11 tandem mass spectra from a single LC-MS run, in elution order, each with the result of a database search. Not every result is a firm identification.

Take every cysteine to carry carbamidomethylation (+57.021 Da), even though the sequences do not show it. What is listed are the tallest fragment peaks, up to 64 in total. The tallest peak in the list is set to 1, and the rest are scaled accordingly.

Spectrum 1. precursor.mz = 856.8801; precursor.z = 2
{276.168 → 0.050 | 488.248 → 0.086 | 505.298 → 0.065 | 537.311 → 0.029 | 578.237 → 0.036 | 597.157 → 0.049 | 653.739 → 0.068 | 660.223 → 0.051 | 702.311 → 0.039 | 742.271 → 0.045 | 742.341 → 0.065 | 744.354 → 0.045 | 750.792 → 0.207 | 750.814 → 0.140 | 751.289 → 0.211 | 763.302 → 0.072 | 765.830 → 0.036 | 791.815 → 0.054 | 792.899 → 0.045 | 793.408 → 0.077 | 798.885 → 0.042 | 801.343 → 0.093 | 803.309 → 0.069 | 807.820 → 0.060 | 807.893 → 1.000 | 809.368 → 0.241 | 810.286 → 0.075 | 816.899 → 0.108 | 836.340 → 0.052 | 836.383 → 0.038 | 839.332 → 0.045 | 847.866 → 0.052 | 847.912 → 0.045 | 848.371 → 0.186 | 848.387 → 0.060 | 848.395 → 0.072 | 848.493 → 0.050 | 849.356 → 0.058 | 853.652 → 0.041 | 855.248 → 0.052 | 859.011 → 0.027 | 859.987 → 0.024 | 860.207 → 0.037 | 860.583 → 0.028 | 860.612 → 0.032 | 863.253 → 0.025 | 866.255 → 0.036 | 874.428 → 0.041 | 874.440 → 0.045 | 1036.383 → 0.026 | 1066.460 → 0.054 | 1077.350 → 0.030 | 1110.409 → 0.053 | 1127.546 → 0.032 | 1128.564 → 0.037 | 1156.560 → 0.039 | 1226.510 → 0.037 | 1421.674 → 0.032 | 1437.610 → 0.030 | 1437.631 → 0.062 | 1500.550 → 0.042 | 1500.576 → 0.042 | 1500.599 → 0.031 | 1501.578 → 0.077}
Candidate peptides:
1. TEVSETARPSS[+79.9663]PDTR | 0.75
2. TEVSETARPS[+79.9663]SPDTR | 0.15
Too few site-determining ions to place the modification firmly.
Taxon: Homo sapiens
Fragment assignments for the first candidate: 807.893 p-H3PO4(2+); 848.371 p-NH3(2+); 488.248 y4; 1066.460 y9; 847.866 p-H2O(2+); 276.168 y2; 839.332 y7; 742.271 y6; 874.428 b8; 1127.546 b11-H3PO4; 1437.610 b13

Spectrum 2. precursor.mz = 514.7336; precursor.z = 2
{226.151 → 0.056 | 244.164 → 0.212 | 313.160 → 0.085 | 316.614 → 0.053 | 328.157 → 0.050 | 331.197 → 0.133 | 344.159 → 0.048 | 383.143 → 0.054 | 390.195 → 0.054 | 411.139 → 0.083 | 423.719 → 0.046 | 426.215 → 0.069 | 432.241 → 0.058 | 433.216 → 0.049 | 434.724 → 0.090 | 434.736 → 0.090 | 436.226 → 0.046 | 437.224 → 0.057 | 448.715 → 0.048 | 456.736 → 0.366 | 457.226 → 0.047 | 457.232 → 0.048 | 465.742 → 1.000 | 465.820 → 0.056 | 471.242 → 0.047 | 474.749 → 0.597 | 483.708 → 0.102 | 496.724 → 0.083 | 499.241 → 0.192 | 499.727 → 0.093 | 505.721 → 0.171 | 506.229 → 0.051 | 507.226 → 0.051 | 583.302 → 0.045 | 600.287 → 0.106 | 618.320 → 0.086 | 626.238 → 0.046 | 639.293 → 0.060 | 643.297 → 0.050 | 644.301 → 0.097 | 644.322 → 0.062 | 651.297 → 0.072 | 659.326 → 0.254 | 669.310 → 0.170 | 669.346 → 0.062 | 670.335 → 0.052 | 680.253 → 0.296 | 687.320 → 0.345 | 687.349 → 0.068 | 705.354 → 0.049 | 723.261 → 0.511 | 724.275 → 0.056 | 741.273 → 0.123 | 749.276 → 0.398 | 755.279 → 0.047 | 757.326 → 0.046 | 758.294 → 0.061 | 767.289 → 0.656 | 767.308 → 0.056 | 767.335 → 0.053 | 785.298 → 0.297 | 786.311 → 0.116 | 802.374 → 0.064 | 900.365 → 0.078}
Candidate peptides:
1. SRS[+79.9663]WTSPK | 0.60
2. S[+79.9663]RSWTSPK | 0.40
Too few site-determining ions to place the modification firmly.
Taxon: Homo sapiens
Fragment assignments for the first candidate: 465.742 p-H3PO4(2+); 767.289 b6-H2O; 687.320 b6-H3PO4; 785.298 b6; 680.253 b5-H2O; 244.164 y2; 499.241 b4-H3PO4; 505.721 p-H2O(2+); 331.197 y3; 600.287 b5-H3PO4; 618.320 y5; 313.160 b3-H3PO4; 411.139 b3; 687.349 y6-H3PO4; 432.241 y4; 767.308 y6-H2O; 383.143 a3; 344.159 b6-H3PO4(2+)

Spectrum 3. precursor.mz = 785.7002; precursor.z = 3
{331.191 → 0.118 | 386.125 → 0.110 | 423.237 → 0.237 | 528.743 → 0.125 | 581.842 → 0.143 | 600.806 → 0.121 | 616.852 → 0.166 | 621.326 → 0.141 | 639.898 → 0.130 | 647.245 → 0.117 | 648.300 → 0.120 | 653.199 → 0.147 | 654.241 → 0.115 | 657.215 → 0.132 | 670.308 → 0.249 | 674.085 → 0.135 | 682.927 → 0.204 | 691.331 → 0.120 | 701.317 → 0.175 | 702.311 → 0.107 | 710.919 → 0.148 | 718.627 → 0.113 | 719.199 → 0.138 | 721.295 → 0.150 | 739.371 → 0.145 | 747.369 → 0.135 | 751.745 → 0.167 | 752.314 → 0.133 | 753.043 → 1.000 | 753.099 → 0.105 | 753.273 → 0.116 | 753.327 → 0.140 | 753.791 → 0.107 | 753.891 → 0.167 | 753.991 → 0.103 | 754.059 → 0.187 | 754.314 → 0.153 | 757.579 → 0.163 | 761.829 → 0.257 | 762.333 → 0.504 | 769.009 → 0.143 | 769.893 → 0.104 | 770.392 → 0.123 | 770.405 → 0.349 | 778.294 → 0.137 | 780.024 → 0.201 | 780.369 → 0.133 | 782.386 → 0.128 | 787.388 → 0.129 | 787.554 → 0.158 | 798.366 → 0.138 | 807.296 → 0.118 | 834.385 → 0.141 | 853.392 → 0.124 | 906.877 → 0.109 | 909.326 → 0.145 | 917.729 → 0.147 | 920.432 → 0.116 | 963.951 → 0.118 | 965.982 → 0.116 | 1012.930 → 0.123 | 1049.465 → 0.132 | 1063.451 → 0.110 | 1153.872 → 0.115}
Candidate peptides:
1. TRS[+79.9663]PKS[+79.9663]PTPVKPTEPCTPSK | 0.75
2. T[+79.9663]RSPKS[+79.9663]PTPVKPTEPCTPSK | 0.10
Too few site-determining ions to place the modification firmly.
Taxon: Homo sapiens
Fragment assignments for the first candidate: 670.308 b11(2+); 780.024 p-NH3(3+); 621.326 b11-H3PO4(2+); 1049.465 y18(2+); 853.392 y15(2+); 770.392 y14(2+) iso1; 963.951 b17-H3PO4(2+); 769.893 y14(2+)

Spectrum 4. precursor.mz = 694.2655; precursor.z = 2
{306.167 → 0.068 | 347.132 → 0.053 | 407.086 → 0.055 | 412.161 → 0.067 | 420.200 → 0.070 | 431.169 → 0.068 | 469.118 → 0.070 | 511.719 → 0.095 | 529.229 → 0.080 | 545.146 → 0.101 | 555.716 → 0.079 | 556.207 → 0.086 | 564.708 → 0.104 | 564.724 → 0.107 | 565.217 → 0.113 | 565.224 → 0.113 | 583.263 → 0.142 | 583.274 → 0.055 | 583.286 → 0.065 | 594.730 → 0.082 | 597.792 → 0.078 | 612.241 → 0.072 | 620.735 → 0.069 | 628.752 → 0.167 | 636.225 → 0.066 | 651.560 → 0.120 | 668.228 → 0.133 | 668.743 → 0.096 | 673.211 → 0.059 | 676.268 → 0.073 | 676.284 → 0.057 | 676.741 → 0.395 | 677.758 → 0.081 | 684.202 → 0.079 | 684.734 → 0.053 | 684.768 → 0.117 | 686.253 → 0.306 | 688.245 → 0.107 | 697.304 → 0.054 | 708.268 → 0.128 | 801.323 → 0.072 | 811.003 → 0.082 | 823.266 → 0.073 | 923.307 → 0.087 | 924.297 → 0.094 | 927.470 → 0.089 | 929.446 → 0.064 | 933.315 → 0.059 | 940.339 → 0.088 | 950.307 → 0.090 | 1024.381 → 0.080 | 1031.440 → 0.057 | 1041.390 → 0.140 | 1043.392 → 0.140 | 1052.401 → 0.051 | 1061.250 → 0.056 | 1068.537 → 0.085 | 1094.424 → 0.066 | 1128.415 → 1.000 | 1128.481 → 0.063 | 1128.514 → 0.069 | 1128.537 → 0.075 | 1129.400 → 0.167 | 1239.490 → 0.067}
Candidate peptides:
1. MQSTY[+79.9663]NYNMR | 0.99
Modified residues: phosphorylation on Y5 | Calculated mass: 1386.5098 Da | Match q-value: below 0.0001 | Taxon: Homo sapiens
Fragment assignments: 1128.415 y8; 628.752 y9(2+); 583.263 y4; 1041.390 y7; 564.708 y8(2+); 950.307 b7-H2O; 940.339 y6; 923.307 y6-NH3; 556.207 y8-NH3(2+); 555.716 y8-H2O(2+); 420.200 y3; 673.211 b5-H2O; 697.304 y5; 347.132 b3

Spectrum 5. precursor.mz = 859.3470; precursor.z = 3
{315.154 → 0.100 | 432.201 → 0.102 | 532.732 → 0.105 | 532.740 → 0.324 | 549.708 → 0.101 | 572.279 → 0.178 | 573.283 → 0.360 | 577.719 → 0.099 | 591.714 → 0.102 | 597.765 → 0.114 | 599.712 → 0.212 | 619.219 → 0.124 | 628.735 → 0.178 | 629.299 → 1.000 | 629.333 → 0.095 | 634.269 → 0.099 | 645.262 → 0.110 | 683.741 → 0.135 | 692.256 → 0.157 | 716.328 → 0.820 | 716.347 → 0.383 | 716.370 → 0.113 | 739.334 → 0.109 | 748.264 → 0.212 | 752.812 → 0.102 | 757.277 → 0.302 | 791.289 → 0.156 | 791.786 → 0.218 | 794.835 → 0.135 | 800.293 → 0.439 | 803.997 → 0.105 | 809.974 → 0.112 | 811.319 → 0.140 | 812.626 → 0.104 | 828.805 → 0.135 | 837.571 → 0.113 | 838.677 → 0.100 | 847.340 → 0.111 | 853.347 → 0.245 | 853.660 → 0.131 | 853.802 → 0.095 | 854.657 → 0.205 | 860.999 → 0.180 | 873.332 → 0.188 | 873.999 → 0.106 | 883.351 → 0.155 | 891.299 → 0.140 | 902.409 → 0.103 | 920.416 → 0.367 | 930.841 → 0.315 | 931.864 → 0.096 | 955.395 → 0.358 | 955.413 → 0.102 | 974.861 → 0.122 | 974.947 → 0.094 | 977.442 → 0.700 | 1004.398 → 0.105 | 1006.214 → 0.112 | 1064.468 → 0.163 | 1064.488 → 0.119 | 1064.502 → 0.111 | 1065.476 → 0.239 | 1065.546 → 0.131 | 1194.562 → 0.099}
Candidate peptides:
1. QDHPSSM[+15.9949]GVY[+79.9663]GQESGGFSGPGENR | 0.90
Modified residues: oxidation on M7 and phosphorylation on Y10 | Calculated mass: 2575.0071 Da | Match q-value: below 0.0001 | Taxon: Homo sapiens
Fragment assignments: 629.299 y6; 716.328 y7; 977.442 y10; 800.293 b14(2+); 920.416 y9; 955.395 b9; 532.740 y11(2+); 930.841 b17(2+); 853.347 p-H2O(3+); 791.786 b14-NH3(2+); 748.264 b13-NH3(2+); 599.712 b10(2+); 572.279 y5; 1064.468 y11; 692.256 b12(2+); 791.289 b14-H2O(2+); 811.319 y15(2+); 683.741 b12-NH3(2+); 828.805 b15(2+); 853.660 p-NH3(3+); 619.219 b11-H2O(2+); 902.409 y9-H2O; 432.201 y8(2+); 315.154 y6(2+); 634.269 b6-H2O

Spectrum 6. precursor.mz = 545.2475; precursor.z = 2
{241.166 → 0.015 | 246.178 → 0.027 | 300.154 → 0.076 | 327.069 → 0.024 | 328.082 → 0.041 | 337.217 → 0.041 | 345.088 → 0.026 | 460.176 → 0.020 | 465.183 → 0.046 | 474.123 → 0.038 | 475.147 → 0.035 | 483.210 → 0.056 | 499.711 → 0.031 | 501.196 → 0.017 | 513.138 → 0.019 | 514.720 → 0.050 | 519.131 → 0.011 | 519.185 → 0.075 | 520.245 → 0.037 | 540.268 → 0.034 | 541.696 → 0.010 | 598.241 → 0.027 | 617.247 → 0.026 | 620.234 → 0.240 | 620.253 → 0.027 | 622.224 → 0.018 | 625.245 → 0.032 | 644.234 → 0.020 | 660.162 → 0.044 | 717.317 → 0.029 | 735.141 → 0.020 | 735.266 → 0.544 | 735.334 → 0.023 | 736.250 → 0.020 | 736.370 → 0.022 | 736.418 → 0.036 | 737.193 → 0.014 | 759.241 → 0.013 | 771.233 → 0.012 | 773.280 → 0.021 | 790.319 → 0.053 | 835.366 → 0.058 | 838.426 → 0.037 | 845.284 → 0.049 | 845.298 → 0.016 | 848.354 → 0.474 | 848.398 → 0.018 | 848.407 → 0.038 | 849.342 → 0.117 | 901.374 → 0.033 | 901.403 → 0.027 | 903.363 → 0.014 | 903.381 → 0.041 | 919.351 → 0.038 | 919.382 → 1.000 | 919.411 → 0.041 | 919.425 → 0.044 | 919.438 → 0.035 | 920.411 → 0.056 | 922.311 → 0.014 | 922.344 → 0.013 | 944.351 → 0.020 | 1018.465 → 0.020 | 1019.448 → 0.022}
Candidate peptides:
1. AVALDTY[+79.9663]EK | 0.99
Modified residues: phosphorylation on Y7 | Calculated mass: 1088.4791 Da | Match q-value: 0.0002 | Taxon: Homo sapiens
Fragment assignments: 919.382 y7; 735.266 y5; 848.354 y6; 620.234 y4; 300.154 internal ALD; 519.185 y3; 337.217 b4-H2O; 901.374 y7-H2O; 345.088 internal TY[+79.9663]; 1018.465 y8

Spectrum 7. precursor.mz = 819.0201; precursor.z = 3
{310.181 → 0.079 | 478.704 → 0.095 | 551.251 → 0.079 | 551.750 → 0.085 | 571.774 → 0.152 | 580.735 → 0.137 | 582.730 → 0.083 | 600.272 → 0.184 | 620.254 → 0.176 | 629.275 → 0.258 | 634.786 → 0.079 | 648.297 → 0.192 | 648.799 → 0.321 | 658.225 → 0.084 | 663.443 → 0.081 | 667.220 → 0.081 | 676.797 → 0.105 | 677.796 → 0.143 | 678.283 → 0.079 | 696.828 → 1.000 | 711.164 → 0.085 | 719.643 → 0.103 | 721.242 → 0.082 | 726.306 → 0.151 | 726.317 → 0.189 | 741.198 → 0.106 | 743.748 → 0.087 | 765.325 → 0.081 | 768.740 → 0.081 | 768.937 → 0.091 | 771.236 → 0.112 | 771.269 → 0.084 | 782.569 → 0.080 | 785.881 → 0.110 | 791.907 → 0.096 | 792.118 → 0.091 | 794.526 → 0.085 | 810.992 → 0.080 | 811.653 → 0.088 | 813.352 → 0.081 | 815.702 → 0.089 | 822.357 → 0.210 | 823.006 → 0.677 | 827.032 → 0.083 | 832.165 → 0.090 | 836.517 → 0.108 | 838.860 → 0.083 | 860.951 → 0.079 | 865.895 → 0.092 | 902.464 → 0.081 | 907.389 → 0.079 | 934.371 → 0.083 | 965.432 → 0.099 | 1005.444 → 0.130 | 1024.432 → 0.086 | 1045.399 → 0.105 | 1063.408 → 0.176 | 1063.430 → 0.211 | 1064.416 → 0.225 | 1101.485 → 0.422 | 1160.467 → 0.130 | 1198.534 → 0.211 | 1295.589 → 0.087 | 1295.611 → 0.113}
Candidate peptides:
1. ESS[+79.9663]PPREEAPPPPPPTEDSCAK | 0.70
2. ES[+79.9663]SPPREEAPPPPPPTEDSCAK | 0.20
Too few site-determining ions to place the modification firmly.
Taxon: Homo sapiens
Fragment assignments for the first candidate: 696.828 y13(2+); 1101.485 y10; 1064.416 b9 iso1; 1198.534 y11; 648.297 y12(2+); 726.317 b13(2+); 1063.408 b9; 620.254 b11-H2O(2+); 677.796 b12(2+); 580.735 b10(2+); 1160.467 b10; 1045.399 b9-H2O; 965.432 b9-H3PO4; 1295.589 y12; 551.750 y10(2+) iso1; 813.352 p-NH3(3+); 551.251 y10(2+); 907.389 y8

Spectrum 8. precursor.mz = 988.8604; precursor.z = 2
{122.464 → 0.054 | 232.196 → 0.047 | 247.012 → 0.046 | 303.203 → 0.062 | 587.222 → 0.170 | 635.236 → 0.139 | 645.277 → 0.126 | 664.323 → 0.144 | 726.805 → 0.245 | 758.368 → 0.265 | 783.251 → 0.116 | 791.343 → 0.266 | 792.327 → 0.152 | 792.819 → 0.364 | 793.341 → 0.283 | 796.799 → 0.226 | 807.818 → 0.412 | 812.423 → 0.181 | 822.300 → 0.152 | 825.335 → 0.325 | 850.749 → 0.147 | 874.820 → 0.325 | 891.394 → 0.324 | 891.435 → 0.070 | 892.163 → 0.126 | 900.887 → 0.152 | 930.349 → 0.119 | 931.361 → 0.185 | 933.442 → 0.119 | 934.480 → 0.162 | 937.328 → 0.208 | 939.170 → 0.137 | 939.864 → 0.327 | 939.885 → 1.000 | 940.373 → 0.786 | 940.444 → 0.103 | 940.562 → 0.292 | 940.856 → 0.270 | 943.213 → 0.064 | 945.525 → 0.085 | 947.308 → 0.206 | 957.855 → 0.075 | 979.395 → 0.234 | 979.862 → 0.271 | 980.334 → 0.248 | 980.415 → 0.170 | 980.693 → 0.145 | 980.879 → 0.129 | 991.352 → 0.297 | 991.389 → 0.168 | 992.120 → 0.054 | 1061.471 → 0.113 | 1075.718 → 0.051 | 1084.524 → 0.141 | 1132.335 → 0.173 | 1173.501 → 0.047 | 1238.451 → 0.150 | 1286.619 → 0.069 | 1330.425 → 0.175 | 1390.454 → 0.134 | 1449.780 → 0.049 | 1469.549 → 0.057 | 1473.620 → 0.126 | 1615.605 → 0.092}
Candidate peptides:
1. DLTHS[+79.9663]DS[+79.9663]ESSLHMSDR | 0.50
2. DLT[+79.9663]HS[+79.9663]DSESSLHMSDR | 0.25
Too few site-determining ions to place the modification firmly.
Fragment assignments for the first candidate: 939.864 p-H3PO4(2+); 874.820 y14(2+); 979.862 p-H2O(2+); 758.368 y6; 980.334 p-NH3(2+); 947.308 b8-H3PO4; 931.361 y15(2+); 1132.335 b9; 645.277 y5; 1061.471 y9

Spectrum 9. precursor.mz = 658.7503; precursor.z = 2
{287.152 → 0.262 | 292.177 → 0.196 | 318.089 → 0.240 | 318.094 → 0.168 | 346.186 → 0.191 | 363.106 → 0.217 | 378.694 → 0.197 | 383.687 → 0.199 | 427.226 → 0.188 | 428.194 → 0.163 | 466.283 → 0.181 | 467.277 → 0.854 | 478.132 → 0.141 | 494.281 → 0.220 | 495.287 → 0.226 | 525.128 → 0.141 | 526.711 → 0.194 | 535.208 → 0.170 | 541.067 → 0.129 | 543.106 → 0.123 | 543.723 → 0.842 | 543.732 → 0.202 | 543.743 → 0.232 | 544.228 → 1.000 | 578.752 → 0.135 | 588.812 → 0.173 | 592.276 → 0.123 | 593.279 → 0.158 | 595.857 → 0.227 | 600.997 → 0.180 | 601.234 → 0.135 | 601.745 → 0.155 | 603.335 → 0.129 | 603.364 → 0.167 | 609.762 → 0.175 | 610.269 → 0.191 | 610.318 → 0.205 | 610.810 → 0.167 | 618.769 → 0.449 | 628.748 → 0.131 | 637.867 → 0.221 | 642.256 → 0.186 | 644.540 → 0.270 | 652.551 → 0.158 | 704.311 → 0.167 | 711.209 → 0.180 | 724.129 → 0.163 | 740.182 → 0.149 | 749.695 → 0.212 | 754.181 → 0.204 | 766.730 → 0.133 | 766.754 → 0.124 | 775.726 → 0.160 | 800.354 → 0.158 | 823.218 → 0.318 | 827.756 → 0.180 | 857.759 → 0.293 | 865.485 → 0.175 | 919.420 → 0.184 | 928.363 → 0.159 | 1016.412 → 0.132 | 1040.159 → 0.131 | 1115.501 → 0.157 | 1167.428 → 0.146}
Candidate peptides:
1. DDSY[+79.9663]FDRYR | 0.98
Modified residues: phosphorylation on Y4 | Calculated mass: 1315.4870 Da | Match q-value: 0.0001 | Taxon: Homo sapiens
Fragment assignments: 544.228 y7(2+) iso1; 543.723 y7(2+); 823.218 b6; 494.281 y3; 378.694 y5(2+); 609.762 p-H3PO4(2+); 535.208 y7-NH3(2+); 318.094 b3; 601.234 y8(2+); 543.106 b4-H2O; 592.276 y4-NH3

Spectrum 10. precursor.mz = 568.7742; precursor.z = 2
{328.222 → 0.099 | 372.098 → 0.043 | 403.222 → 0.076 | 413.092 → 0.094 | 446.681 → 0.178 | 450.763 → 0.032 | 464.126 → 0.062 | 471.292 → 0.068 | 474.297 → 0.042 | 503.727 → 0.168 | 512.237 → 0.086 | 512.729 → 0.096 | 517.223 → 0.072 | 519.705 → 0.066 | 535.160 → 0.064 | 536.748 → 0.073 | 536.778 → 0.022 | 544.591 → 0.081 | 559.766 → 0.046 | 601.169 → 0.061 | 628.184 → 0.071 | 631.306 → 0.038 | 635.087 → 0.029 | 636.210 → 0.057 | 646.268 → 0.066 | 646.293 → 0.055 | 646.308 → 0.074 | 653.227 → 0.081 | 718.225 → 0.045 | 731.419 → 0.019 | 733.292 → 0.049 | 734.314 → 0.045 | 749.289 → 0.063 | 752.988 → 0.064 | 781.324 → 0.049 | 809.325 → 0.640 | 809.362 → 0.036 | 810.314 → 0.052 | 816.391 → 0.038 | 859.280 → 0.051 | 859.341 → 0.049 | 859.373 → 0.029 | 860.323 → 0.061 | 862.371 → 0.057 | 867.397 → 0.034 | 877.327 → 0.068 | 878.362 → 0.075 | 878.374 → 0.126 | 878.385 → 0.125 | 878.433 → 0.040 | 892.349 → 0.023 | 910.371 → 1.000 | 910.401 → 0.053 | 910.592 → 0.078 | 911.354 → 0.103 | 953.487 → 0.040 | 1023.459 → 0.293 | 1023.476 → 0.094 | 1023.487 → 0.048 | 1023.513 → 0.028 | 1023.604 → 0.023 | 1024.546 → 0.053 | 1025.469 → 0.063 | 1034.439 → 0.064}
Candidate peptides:
1. ILTYY[+79.9663]GAQK | 0.95
Modified residues: phosphorylation on Y5 | Calculated mass: 1135.5315 Da | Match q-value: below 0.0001 | Taxon: Homo sapiens
Fragment assignments: 910.371 y7; 809.325 y6; 1023.459 y8; 446.681 y7-H2O(2+); 503.727 y8-NH3(2+); 328.222 b3; 512.237 y8(2+); 403.222 y4; 646.268 y5; 535.160 internal YY[+79.9663]GA; 464.126 internal YY[+79.9663]G; 862.371 b7; 559.766 p-H2O(2+); 734.314 b5; 372.098 internal Y[+79.9663]GA; 892.349 y7-H2O

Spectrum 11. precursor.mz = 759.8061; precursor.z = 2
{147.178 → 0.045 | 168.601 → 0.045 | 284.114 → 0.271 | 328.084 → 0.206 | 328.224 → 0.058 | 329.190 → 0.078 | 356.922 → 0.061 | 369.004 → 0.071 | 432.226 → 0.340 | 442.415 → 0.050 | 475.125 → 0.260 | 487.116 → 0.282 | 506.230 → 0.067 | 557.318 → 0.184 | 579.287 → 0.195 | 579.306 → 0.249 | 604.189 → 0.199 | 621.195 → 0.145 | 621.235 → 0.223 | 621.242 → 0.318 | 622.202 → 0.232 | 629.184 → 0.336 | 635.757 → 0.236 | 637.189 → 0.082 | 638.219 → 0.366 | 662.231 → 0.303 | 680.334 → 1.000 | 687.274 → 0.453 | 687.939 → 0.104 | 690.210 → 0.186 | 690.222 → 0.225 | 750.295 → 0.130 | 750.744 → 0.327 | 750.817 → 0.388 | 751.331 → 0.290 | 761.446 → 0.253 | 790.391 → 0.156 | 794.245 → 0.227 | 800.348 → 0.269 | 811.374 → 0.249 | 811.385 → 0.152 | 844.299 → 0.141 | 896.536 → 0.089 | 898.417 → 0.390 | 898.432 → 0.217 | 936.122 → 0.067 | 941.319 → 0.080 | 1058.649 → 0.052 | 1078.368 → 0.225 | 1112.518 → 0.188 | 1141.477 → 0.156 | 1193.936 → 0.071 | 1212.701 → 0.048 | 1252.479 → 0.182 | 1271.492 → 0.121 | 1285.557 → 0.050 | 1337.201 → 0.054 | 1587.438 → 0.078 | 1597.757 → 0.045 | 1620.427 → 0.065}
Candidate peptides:
1. FTEY[+79.9663]SMTSSVMR | 0.85
Modified residues: phosphorylation on Y4 | Calculated mass: 1517.5932 Da | Taxon: Homo sapiens
Fragment assignments: 680.334 y6; 898.417 y8; 635.757 y10(2+); 690.222 b5-H2O; 579.287 y5; 1252.479 y10-H2O; 811.385 y7; 621.195 b4

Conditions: Species sampled: Homo sapiens. The sample: strain: HEK293T; material: cell lysate; extract: TiO2 phosphopeptide enrichment. Digested with trypsin.